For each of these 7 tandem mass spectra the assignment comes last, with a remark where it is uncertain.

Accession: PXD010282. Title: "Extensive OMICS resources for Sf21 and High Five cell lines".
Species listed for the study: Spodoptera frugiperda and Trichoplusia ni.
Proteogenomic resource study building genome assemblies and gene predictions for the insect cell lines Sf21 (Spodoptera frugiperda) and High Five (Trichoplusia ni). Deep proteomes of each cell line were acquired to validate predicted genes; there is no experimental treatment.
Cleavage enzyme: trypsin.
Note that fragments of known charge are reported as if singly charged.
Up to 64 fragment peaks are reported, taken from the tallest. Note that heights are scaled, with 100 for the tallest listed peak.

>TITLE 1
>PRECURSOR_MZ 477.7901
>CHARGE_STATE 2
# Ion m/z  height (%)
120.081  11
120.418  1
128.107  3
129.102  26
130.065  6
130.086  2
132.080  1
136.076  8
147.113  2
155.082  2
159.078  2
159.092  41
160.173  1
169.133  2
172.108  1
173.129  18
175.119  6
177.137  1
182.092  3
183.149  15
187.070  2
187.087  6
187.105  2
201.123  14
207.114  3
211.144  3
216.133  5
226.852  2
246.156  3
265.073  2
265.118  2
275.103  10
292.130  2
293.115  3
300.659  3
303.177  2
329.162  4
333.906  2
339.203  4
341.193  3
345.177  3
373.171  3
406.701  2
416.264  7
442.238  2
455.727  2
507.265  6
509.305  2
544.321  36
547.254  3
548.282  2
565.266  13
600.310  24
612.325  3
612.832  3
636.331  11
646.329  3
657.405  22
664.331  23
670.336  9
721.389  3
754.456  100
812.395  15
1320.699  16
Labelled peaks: 173.13 is a2, 175.12 is y1, 201.12 is b2, 303.18 is y2, 339.20 is internal PLQ, 416.26 is y3, 544.32 is y4, 657.41 is y5, 754.46 is y6
Candidate peptides:
  VTPLQLQR, 95%
Mods: none
Chemical formula: C42H75N13O12

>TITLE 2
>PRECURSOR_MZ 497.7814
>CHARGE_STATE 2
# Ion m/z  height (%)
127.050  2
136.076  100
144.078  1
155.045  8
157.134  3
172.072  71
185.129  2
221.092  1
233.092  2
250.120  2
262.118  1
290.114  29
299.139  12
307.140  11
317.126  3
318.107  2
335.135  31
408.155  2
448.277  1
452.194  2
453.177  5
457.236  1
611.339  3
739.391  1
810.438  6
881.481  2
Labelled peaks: 136.08 is immonium Y, 157.13 is a2, 185.13 is b2, 448.28 is y4, 611.34 is y5, 739.39 is y6, 810.44 is y7, 881.48 is y8
Candidate peptides:
  LAAQYSTLK, 90%
Mods: none
Chemical formula: C45H75N11O14

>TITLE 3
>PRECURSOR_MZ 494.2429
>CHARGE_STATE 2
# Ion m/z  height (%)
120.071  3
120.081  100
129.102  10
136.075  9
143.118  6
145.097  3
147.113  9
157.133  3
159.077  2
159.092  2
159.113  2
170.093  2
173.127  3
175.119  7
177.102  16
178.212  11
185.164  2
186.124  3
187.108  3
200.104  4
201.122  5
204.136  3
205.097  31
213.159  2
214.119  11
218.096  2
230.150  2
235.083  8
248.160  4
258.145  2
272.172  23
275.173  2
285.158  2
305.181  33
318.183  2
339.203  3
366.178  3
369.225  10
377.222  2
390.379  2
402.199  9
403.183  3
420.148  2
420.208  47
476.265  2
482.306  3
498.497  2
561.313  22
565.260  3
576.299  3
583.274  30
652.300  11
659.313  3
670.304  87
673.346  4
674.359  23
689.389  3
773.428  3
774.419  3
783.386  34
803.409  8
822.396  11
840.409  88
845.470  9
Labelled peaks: none made
Candidate peptides: unknown

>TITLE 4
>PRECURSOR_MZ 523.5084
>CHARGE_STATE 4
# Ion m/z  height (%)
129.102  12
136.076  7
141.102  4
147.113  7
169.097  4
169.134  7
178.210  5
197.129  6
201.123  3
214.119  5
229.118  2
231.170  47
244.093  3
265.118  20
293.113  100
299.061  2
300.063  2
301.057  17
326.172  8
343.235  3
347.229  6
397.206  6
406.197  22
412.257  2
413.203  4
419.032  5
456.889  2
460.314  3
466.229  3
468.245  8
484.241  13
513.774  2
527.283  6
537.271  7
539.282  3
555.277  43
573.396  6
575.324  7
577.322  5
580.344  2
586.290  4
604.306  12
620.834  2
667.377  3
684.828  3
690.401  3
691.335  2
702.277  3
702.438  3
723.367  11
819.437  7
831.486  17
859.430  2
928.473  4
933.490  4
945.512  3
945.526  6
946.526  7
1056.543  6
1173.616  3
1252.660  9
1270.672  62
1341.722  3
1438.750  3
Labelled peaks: none made
Candidate peptides: no reliable match

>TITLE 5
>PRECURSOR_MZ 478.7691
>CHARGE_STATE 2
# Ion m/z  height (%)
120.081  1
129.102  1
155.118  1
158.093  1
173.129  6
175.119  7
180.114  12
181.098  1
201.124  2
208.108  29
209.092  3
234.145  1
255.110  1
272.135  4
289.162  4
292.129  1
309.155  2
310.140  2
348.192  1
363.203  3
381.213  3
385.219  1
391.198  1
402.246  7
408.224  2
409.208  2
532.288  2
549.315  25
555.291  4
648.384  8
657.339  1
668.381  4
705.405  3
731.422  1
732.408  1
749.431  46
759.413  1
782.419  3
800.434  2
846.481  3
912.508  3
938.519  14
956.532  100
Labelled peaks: none made
Candidate peptides: none found

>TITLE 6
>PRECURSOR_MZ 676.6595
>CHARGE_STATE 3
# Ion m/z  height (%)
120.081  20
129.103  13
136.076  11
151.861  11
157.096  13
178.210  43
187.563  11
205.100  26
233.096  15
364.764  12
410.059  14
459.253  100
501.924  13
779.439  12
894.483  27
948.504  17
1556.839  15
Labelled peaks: none made
Candidate peptides: no confident match

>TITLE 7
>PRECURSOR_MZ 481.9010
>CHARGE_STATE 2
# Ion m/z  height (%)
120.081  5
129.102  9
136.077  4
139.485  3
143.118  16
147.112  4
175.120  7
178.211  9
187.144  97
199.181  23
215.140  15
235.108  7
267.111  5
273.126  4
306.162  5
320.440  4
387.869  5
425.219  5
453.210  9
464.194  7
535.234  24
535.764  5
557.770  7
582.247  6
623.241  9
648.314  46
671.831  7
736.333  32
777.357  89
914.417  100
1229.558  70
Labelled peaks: none made
Candidate peptides: unidentified